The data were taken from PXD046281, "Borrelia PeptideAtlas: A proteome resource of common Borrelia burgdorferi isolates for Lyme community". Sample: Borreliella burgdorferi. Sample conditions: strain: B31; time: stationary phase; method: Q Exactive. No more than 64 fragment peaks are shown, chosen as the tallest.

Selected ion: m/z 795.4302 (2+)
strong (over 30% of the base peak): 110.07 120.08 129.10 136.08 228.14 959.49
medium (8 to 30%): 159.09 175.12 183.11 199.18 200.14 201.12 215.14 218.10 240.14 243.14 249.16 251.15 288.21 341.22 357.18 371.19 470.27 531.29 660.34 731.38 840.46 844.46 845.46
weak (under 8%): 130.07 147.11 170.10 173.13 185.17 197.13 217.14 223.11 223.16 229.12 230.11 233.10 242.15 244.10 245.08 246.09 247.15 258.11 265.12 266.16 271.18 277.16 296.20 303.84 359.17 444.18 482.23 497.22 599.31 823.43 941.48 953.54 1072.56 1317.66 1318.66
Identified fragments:
129.10	y(1)-H2O
147.11	y(1)
243.14	b(2)
357.18	b(6)-H2O^2+
599.31	b(5)-NH3
731.38	b(6)
844.46	b(7)
845.46	b(7) isotope
941.48	b(8)-H2O
959.49	b(8)
1072.56	b(9)
Ranking:
1) KNM(+15.99)ILDLN(+0.98)IQNKK isolated at M+1 - 0.35
2) KNM(+15.99)ILDLN(+0.98)IQ(+0.98)NKK - 0.35
3) KNM(+15.99)ILDLN(+0.98)IQN(+0.98)KK - 0.15
4) anything else - 0.15
Measured neutral mass: 1588.846 Da (M+1 peak)